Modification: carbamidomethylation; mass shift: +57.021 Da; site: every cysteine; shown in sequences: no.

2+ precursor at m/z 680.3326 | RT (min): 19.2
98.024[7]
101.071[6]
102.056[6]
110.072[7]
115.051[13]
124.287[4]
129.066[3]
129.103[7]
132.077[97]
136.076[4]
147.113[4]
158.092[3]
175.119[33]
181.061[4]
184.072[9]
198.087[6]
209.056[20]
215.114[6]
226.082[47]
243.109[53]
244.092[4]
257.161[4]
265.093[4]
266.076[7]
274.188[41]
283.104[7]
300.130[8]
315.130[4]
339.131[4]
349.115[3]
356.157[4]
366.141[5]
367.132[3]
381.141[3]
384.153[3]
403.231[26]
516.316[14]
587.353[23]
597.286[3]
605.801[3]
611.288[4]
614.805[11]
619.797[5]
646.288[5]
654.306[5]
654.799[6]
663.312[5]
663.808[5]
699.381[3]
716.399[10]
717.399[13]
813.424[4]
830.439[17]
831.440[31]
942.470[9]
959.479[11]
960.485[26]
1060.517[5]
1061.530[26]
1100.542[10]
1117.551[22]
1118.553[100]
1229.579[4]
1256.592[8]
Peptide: NQGTENEAIEVR, probability 80%; alternatively NQGTENEALEVR, probability 20%
Precursor neutral mass: 1358.651 Da
Fragment matches, assuming the first: 101.071: immonium Q, 102.056: immonium E, 158.092: y1-NH3+, 175.119: y1+, 215.114: a2+, 226.082: b2-NH3+, 243.109: b2+, 244.092: int(EN), 257.161: y2-NH3+, 274.188: y2+, 283.104: b3-NH3+, 300.130: b3+, 315.130: int(NEA), 384.153: b4-NH3+, 403.231: y3+, 516.316: y4+, 587.353: y5+, 716.399: y6+, 830.439: y7+, 959.479: y8+, 1117.551: y10+

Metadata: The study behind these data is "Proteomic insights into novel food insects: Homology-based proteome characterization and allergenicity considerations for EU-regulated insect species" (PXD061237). Conditions of this sample: material: dried whole insect powder. Protease for the digest: trypsin. The mass spectrometer used for acquisition was Q Exactive HF.